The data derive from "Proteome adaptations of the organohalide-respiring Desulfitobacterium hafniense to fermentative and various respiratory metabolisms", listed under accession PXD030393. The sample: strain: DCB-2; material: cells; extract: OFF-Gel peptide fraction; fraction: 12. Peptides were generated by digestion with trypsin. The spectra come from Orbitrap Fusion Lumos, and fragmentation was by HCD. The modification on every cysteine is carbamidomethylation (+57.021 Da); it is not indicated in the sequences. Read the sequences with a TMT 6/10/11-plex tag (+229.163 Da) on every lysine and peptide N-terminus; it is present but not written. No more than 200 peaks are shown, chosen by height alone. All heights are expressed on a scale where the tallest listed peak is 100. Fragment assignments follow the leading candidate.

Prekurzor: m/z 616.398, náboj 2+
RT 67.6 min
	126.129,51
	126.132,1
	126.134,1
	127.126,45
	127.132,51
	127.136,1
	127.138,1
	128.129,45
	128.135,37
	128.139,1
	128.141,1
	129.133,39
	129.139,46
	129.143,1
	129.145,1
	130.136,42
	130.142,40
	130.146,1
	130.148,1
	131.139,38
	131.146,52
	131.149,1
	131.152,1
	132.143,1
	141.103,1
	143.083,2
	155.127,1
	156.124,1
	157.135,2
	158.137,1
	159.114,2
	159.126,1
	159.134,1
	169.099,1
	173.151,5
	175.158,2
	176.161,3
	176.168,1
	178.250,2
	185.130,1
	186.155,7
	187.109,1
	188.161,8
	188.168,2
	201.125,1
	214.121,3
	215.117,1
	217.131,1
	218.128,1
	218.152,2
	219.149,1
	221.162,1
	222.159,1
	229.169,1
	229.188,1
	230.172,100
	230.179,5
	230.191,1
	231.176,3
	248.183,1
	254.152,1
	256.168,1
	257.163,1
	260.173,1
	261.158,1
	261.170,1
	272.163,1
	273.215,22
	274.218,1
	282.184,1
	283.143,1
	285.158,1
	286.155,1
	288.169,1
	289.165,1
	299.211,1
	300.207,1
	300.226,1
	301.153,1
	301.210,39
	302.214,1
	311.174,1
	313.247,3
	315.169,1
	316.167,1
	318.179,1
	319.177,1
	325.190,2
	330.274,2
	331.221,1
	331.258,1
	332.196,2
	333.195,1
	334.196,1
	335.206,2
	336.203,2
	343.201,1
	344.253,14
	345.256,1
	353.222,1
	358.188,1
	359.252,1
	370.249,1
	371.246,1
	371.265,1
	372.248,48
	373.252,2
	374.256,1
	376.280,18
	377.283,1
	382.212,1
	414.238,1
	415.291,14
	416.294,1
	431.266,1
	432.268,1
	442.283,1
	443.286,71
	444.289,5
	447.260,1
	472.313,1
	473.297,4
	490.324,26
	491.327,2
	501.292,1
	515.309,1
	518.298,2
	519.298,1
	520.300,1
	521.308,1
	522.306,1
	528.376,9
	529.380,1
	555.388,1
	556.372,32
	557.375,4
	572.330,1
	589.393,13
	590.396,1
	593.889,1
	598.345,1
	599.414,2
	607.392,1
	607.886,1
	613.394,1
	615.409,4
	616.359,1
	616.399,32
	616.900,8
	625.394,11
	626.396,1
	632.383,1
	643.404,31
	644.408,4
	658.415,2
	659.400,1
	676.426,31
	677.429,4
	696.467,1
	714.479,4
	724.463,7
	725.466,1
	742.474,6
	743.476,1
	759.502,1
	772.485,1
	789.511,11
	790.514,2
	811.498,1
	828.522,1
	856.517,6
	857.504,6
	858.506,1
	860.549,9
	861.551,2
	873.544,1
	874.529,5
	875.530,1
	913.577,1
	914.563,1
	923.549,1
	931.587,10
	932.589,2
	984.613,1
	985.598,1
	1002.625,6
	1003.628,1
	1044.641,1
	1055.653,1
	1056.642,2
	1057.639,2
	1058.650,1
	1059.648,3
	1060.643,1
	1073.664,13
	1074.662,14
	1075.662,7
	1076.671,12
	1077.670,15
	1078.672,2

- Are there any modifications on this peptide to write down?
  No modification to report.

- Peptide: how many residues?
  Number of residues: 8.

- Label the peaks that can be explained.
  reporter 126.13, reporter 126.13, reporter 126.13, reporter 127.13, reporter 127.13, reporter 127.14, reporter 127.14, reporter 128.13, reporter 128.14, reporter 128.14, reporter 128.14, reporter 129.13, reporter 129.14, reporter 129.14, reporter 129.15, reporter 130.14, reporter 130.14, reporter 130.15, reporter 130.15, reporter 131.14, reporter 131.15, reporter 131.15, reporter 131.15, internal AA 143.08, internal AI-CO 157.14, internal SV-CO 159.11, internal SV-H2O 169.10, internal AI 185.13, internal SV 187.11, internal IS 201.13, internal VN 214.12, cleaved tag 230.17, cleaved tag M+1 231.18, internal AIS-H2O 254.15, internal AAI 256.17, internal AIS 272.16, a1+ 273.22, a1+ M+1 274.22, internal SVN-H2O 283.14, internal SVN 301.15, b1+ 301.21, b1+ M+1 302.21, internal AAIS 343.20, a2+ 344.25, a2+ M+1 345.26, y1-NH3+ 359.25, b2+ 372.25, b2+ M+1 373.25, b2+ M+2 374.26, y1+ 376.28, y1+ M+1 377.28, internal ISVN 414.24, a3+ 415.29, a3+ M+1 416.29, b3+ 443.29, b3+ M+1 444.29, y2-H2O+ 472.31, y2-NH3+ 473.30, y2+ 490.32, y2+ M+1 491.33, a4+ 528.38, a4+ M+1 529.38, b4+ 556.37, b4+ M+1 557.38, y3+ 589.39, y3+ M+1 590.40, precursor-H2O++ 607.39, a5+ 615.41, precursor++ 616.40, precursor++ M+1 616.90, b5-H2O+ 625.39, b5-H2O+ M+1 626.40, b5+ 643.40, b5+ M+1 644.41, y4-H2O+ 658.42, y4-NH3+ 659.40, y4+ 676.43, y4+ M+1 677.43, a6+ 714.48, b6-H2O+ 724.46, b6-H2O+ M+1 725.47, b6+ 742.47, b6+ M+1 743.48, y5-NH3+ 772.49, y5+ 789.51, y5+ M+1 790.51, a7+ 828.52, b7+ 856.52, y6+ 860.55, y6+ M+1 861.55, y7-H2O+ 913.58, y7-NH3+ 914.56, y7+ 931.59, y7+ M+1 932.59

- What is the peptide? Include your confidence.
  AAAISVNK (high)

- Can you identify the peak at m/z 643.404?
  The peak at m/z 643.404 belongs to b5+, i.e. the first 5 residues (AAAIS), charge 1+.

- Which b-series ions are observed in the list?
  b1, b2, b3, b4, b5, b6 and b7.

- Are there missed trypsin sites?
  Count: 0.

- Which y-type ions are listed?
  y1, y2, y3, y4, y5, y6 and y7.